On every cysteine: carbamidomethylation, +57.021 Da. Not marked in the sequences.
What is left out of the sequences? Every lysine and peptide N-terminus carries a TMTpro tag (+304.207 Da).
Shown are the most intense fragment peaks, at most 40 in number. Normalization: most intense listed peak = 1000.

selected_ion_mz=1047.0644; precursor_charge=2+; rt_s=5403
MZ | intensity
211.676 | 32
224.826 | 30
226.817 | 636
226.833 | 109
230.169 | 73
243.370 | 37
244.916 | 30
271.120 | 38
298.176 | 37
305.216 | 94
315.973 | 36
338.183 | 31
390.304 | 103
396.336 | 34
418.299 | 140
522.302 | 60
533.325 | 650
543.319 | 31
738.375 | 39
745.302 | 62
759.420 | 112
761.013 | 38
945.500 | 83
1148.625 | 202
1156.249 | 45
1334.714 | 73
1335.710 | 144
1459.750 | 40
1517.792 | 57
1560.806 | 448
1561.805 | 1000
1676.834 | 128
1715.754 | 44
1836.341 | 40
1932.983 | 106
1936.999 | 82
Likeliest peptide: IDPEWPVTLSETFVR 90%
Formula: C91[13C]7H150N20[15N]2O28
Backbone bonds with an ion: 6 of 14
Source protein: beta-N-acetylhexosaminidase (bglX2, Q6MRE1)
Neutral mass: 2092.114 Da
Order not shown by the fragments: P3-E4, P6-L9, S10-E11, T12-R15
Peak labels: y4 522.302, y6 738.375, y10 1148.625, y11 1334.714, y13 1560.806, b1 418.299, b2 533.325, b4 759.420, b5 945.500, a1 390.304, internal-PVT 298.176, whole tag 305.216

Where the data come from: Sampled organism(s): Bdellovibrio bacteriovorus HD100. Conditions of this sample: strain: HD100 and K-12 MG1655; material: cell pellet; genotype: wild type; medium: Ca/HEPES buffer. Protein cleavage by trypsin. The mass spectrometer used for acquisition was Orbitrap Fusion Lumos.